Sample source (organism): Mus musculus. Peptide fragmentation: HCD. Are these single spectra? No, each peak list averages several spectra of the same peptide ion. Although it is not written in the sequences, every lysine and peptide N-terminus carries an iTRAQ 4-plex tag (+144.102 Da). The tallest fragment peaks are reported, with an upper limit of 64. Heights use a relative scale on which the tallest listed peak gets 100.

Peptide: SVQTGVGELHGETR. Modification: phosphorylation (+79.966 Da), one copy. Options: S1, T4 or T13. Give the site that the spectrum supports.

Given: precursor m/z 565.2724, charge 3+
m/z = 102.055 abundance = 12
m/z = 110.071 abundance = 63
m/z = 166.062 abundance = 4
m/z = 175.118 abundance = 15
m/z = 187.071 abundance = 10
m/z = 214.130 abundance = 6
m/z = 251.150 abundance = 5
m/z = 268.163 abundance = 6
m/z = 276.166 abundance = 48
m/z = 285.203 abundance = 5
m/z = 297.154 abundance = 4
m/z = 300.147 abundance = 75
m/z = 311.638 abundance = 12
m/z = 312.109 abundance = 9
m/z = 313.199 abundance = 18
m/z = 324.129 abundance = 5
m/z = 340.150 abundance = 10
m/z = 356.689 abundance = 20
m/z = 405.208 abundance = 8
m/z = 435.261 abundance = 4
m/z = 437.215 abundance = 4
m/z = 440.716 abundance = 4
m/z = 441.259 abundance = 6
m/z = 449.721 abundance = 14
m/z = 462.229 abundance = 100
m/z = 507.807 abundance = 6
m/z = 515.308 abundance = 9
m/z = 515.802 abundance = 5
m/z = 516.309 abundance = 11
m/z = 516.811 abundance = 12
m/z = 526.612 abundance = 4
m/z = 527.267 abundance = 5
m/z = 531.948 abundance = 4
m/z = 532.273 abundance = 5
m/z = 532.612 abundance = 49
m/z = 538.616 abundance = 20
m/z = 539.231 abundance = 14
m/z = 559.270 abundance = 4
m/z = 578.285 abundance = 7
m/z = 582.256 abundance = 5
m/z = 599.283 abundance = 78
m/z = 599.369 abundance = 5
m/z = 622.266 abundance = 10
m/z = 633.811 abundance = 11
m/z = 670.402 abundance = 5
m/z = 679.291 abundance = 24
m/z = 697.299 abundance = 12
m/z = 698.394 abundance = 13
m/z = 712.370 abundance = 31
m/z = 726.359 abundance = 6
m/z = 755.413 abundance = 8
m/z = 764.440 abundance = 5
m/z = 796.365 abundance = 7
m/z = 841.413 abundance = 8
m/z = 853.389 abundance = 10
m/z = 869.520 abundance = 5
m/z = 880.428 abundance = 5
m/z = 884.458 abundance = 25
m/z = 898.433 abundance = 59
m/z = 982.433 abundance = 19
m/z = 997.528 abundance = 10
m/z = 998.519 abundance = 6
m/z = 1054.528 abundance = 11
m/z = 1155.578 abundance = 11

The position is S1, as in S[+79.9663]VQTGVGELHGETR. ion(s): b1 at 312.109, b3 at 539.231 and y11 at 1155.578 | fits: S1 | does not fit: T4. The modification must be on S1, not on T13, to fit y5 2+ at 300.147, y4 at 462.229 and y5 at 599.283.

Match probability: 99%
Assigned peaks: 462.229: y4; 599.283: y5; 300.147: y5 2+; 110.071: Imm-H; 898.433: y8; 532.612: parent-H3PO4 3+; 276.166: y2; 712.370: y6; 884.458: b8-H3PO4; 679.291: b5-H2O; 356.689: y6 2+; 982.433: b8; 313.199: b2-H3PO4; 175.118: y1; 539.231: b3; 449.721: y8 2+; 698.394: b6-H3PO4; 102.055: Imm-E; 697.299: b5; 1054.528: y10; 1155.578: y11; 633.811: y12-NH3 2+; 853.389: b7; 622.266: b4-H2O; 187.071: internal-GE; 312.109: b1; 755.413: b7-H3PO4; 841.413: y7; 405.208: y3; 796.365: b6; 578.285: y11 2+; 441.259: b3-H3PO4; 251.150: internal-LH; 324.129: internal-HGE; 582.256: y5-NH3; 880.428: y8-H2O; 437.215: internal-GELH; 559.270: parent-H2O 3+; 440.716: y8-H2O 2+